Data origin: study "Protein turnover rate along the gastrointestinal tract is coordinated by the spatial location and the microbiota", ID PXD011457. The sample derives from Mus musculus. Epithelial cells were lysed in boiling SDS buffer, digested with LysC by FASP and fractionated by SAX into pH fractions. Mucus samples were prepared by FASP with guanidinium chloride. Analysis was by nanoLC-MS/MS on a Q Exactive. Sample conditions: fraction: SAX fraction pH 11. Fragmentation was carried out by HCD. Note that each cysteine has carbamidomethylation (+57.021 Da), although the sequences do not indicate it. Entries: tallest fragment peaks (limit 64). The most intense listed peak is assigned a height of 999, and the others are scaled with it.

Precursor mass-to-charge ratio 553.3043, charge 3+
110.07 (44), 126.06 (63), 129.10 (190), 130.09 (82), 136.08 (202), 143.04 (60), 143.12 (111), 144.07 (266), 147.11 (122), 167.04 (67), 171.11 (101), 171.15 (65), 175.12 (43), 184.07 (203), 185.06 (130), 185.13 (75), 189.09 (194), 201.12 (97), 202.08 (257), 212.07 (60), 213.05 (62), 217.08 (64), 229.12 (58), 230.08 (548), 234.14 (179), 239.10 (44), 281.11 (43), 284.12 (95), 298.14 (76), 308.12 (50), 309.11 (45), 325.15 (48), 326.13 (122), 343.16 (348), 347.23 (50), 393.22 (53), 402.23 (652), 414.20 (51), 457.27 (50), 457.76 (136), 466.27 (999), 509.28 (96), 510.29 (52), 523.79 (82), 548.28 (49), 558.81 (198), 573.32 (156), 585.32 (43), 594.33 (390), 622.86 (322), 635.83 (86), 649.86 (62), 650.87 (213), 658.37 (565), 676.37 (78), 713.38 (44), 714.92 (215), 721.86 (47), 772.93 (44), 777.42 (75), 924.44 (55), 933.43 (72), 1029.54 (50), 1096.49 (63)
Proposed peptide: NDLAVVDVRTGTNRK (prob. 99%)
Modified residues: none
Formula: C68H120N24O24
Calculated mass: 1656.8907 Da
Mass error: +0.2 ppm
Explained intensity: 59%
Backbone bonds with an ion: 8 of 14
Species: Mus musculus
Measured neutral mass: 1656.891 Da
Order not shown by the fragments: N1-D2, V8-R9, T10-R14
Marked peaks: {"147.11": "y1", "676.37": "y6", "466.27": "y8++", "523.79": "y9++", "573.32": "y10++", "622.86": "y11++", "658.37": "y12++", "714.92": "y13++", "230.08": "b2", "343.16": "b3", "414.20": "b4", "129.10": "y1-H2O", "130.09": "y1-NH3", "457.27": "y8-H2O++", "457.76": "y8-NH3++", "1029.54": "y9-NH3", "649.86": "y12-NH3++", "212.07": "b2-H2O", "213.05": "b2-NH3", "325.15": "b3-H2O", "326.13": "b3-NH3", "594.33": "b6-H2O", "202.08": "a2", "143.12": "int(AV-CO)", "171.11": "int(AV)", "185.13": "int(LA)", "201.12": "int(DL-CO)", "229.12": "int(DL)"}